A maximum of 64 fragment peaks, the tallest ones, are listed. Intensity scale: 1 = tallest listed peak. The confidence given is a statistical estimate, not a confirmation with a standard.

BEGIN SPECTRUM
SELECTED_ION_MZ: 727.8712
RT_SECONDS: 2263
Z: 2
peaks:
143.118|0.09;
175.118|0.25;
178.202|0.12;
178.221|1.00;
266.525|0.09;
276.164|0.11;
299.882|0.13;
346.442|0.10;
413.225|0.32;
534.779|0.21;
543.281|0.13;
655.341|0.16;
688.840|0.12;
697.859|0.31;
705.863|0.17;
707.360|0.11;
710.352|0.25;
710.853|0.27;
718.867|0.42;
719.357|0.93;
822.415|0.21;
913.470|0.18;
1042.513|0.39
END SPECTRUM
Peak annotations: 143.118 (a2), 175.118 (y1), 276.164 (y2), 413.225 (y3), 534.779 (y8^2), 543.281 (b5), 655.341 (y5), 718.867 (precursor-H2O^2), 719.357 (precursor-NH3^2), 913.470 (b8), 1042.513 (b9)
Best candidate: GLSEREQLEHTR
Match confidence: near certain, 99%
Could also be: none in contention
Formula: C59H99N21O22 | Theoretical neutral mass: 1453.7274 Da | Explained intensity: 53% | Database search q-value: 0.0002 | Organism: Homo sapiens | Neutral mass: 1453.728 Da

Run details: Sample origin: Homo sapiens. Sample details: strain: HEK293T; material: cells; genotype: mysterin RING finger and ATPase mutant (H4014N/K2426A/K2775A) overexpression; extract: K-ε-GG ubiquitin remnant peptide enrichment. The proteins had been digested by trypsin. MS/MS on Orbitrap Fusion Lumos, fragmentation by HCD.